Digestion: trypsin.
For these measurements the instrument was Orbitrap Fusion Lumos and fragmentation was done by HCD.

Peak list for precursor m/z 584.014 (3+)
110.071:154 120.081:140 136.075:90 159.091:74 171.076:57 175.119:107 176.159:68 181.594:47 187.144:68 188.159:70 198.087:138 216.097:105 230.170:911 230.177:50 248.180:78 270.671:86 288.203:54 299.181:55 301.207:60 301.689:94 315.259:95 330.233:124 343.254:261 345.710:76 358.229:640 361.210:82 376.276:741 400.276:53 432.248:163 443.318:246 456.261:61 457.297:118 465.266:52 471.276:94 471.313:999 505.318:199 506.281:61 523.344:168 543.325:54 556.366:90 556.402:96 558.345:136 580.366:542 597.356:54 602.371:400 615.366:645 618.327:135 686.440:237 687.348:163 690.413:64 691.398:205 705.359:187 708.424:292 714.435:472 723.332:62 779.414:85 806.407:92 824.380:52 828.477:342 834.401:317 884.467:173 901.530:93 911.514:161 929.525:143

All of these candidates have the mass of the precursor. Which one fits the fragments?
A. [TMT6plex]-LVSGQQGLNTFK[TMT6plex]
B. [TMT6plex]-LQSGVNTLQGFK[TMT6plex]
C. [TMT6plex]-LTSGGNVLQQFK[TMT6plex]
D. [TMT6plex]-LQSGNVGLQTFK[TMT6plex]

B fits best. Ion types: b and y; matched: 4 for A, 11 for B, 3 for C and 7 for D.

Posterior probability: 99%
Fragment assignments: 120.081: imm(F); 198.087: internal QS-H2O; 216.097: internal QS; 230.170: whole tag; 315.259: a1; 343.254: b1; 376.276: y1; 443.318: a2; 471.313: b2; 523.344: y2; 558.345: b3; 580.366: y3; 597.356: b4-H2O; 615.366: b4; 686.440: a5; 690.413: y4-H2O; 691.398: y4-NH3; 708.424: y4; 714.435: b5; 828.477: b6; 901.530: a7; 911.514: b7-H2O; 929.525: b7